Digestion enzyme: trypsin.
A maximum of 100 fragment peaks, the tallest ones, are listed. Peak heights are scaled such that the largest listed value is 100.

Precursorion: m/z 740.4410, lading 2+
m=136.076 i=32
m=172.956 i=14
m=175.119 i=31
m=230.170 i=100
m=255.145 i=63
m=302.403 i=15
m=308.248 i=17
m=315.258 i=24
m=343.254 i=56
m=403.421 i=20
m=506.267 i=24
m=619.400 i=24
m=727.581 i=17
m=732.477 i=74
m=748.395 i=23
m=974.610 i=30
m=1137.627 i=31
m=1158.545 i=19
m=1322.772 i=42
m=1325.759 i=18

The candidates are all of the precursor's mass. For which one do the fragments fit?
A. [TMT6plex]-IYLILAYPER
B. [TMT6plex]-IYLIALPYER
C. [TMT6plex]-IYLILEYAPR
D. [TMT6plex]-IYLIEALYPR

C, i.e. [TMT6plex]-IYLILEYAPR.

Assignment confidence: confident
What each peak is:
* 175.119 = y1
* 506.267 = y4
* 748.395 = y6
* 1137.627 = y9
* 343.254 = b1
* 619.400 = b3
* 732.477 = b4
* 974.610 = b6
* 255.145 = y2-NH3
* 315.258 = a1
* 136.076 = Imm-Y
* 230.170 = cleaved tag